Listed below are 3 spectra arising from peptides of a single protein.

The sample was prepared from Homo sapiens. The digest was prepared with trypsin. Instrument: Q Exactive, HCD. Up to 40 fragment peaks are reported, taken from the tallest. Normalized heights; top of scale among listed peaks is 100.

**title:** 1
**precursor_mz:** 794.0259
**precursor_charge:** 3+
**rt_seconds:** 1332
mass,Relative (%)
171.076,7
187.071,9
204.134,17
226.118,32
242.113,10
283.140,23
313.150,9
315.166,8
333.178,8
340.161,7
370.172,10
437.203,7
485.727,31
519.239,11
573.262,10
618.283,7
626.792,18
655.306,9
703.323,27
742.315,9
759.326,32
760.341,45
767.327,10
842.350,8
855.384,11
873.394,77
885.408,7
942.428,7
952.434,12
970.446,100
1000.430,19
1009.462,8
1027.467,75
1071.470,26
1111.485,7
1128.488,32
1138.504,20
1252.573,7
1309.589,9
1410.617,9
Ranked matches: {"GESGNKGEPGSAGPQGPP[+15.9949]GPSGEEGK": 0.90}
Peak assignments: y2 (204.13); y3 (333.18); y5 (519.24); y7 (703.32); y8 (760.34); y9 (873.39); y9(2+) (437.20); y10 (970.45); y10(2+) (485.73); y11 (1027.47); y13 (1252.57); y13(2+) (626.79); y14 (1309.59); y14(2+) (655.31); b2 (187.07); b6 (573.26); b8 (759.33); b11 (1000.43); b12 (1071.47); b13 (1128.49); b16 (1410.62); y3-H2O (315.17); y9-H2O (855.38); y10-H2O (952.43); y11-H2O (1009.46); y12-NH3 (1138.50); y13-NH3(2+) (618.28); internal-P[+15.9949]G (171.08); internal-PQ (226.12); internal-PGS (242.11); internal-GPQ (283.14); internal-PGSA (313.15); internal-GPQG (340.16); internal-PGSAG (370.17)

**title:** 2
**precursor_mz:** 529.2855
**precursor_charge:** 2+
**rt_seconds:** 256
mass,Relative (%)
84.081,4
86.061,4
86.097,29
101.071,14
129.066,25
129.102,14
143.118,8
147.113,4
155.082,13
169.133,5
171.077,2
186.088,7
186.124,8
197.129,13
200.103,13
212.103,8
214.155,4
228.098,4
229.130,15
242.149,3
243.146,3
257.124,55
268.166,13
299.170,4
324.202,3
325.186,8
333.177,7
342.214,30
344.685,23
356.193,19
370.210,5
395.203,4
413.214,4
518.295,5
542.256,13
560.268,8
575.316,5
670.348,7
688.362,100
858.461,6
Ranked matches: {"GAAGIP[+15.9949]GGKGEK": 0.90}
Peak assignments: y1 (147.11); y3 (333.18); y5 (518.30); y6 (575.32); y7 (688.36); y7(2+) (344.69); y9 (858.46); b2 (129.07); b3 (200.10); b4 (257.12); b5 (370.21); y1-H2O (129.10); y7-H2O (670.35); a2 (101.07); a4 (229.13); a5 (342.21); internal-P[+15.9949]G (171.08); internal-GK (186.12); internal-P[+15.9949]GG (228.10); internal-AGI (242.15); internal-GGK (243.15); internal-P[+15.9949]GGK (356.19); internal-P[+15.9949]GGKG (413.21); internal-P[+15.9949]GGKGE (542.26); imm. K-NH3 (84.08); imm. L/I (86.10)

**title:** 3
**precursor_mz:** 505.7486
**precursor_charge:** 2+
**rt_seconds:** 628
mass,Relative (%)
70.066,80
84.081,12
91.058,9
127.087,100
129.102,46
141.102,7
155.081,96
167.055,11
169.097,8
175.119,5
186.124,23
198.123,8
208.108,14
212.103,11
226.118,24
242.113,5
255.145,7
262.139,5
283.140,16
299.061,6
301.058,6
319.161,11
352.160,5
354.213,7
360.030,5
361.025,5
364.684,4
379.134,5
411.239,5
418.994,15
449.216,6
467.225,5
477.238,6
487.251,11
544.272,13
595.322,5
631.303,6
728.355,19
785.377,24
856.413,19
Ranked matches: {"GPAGPSGPAGKD": 0.99}
Peak assignments: y2 (262.14); y3 (319.16); y5 (487.25); y6 (544.27); y7 (631.30); y8 (728.36); y8(2+) (364.68); y9 (785.38); y10 (856.41); y11(2+) (477.24); b2 (155.08); b3 (226.12); b4 (283.14); b6 (467.23); b3-H2O (208.11); b6-H2O (449.22); a2 (127.09); a3 (198.12); a4 (255.15); internal-PA-CO (141.10); internal-PA (169.10); internal-GK (186.12); internal-GPS (242.11); internal-PAGK (354.21); imm. P (70.07); imm. K-NH3 (84.08)

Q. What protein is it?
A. Collagen alpha-2(I) chain (COL1A2, P08123).

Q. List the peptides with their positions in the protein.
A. GESGNKGEPGSAGPQGPPGPSGEEGK (355-380), GAAGIPGGKGEK (646-657), GPAGPSGPAGKD (1054-1065).

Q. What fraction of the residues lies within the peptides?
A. Of the 1366 residues in the protein, the peptides cover 50, or 4%.